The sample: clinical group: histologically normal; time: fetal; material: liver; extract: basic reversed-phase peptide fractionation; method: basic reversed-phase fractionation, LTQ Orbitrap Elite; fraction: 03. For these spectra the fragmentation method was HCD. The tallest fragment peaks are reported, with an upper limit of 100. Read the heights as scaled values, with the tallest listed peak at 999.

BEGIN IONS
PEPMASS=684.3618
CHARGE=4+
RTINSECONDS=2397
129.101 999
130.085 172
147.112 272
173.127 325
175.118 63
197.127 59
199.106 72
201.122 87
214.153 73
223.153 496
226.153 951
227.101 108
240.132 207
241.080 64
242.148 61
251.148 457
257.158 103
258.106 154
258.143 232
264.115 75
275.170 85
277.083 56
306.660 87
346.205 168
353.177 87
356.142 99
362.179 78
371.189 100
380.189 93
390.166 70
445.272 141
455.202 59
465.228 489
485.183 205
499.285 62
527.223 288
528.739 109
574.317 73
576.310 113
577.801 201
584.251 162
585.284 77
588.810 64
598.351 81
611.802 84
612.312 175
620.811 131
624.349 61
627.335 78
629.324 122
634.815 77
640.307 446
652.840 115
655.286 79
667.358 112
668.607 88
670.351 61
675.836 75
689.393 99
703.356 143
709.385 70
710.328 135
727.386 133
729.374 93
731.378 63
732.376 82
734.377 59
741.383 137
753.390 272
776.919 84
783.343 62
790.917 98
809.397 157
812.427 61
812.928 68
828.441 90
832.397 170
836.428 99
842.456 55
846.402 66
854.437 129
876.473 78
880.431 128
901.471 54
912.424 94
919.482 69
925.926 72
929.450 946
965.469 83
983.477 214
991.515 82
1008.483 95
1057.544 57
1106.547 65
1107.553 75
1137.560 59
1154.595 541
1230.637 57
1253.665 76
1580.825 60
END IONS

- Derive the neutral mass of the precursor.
  The calculation (m/z − 1.00728) × 4 returns 2733.418 Da.

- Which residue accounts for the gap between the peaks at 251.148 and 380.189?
  The gap is 129.041, which matches glutamate (E), residue mass 129.043.

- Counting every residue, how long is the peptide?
  The peptide is 23 residues long.

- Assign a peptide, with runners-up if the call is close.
  HIEM(ox)ILTEKEQIVPKPEEEVAQK
ID confidence: 0.99
Could also be: none in contention

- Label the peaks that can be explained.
  129.10 [y1-H2O], 130.09 [y1-NH3], 147.11 [y1], 197.13 [int(VP)], 199.11 [int(PE-CO)], 214.15 [int(QI-CO)], 223.15 [a2], 226.15 [int(PK)], 227.10 [int(PE)], 242.15 [int(QI)], 251.15 [b2], 257.16 [y2-H2O], 258.11 [int(EQ)], 258.14 [y2-NH3], 264.12 [b4^2], 275.17 [y2], 277.08 [int(EM(ox))], 346.21 [y3], 353.18 [int(EQI-H2O)], 356.14 [int(PEE)], 362.18 [b3-H2O], 371.19 [int(EQI)], 380.19 [b3], 390.17 [int(IEM(ox))], 445.27 [y4], 465.23 [y8^2], 485.18 [int(PEEE)], 499.29 [int(KEQI)], 527.22 [b4], 574.32 [y5], 576.31 [b5-CH4SO], 577.80 [y10^2], 584.25 [int(PEEEV)], 611.80 [b10-H2O^2], 612.31 [a5], 620.81 [b10^2], 627.34 [y11^2], 640.31 [b5], 655.29 [int(PEEEVA)], 675.84 [b11-H2O^2], 689.39 [b6-CH4SO], 703.36 [y6], 710.33 [int(PKPEEE)], 732.38 [b12-H2O^2], 741.38 [b12^2], 753.39 [b6], 790.92 [b13^2], 812.43 [y14^2], 812.93 [y14^2 13C], 832.40 [y7], 836.43 [b7-H2O], 854.44 [b7], 876.47 [y15^2], 912.42 [y8-NH3], 919.48 [b8-CH4SO], 929.45 [y8], 965.47 [b8-H2O], 983.48 [b8], 991.52 [y17^2], 1057.54 [y9], 1137.56 [y10-NH3], 1154.60 [y10], 1230.64 [b21^2], 1253.67 [y11], 1580.83 [b13]

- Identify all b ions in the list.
  b2, b3, b4, b5, b6, b7, b8, b10, b12, b13 and b21.

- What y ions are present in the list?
  y1, y2, y3, y4, y5, y6, y7, y8, y9, y10, y11, y14, y15 and y17.

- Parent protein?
  Large ribosomal subunit protein uL22 (RPL17, P18621), residues 145 to 167.

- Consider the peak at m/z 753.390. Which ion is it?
  m/z 753.390: b6, the first 6 residues (HIEMIL), charge 1+.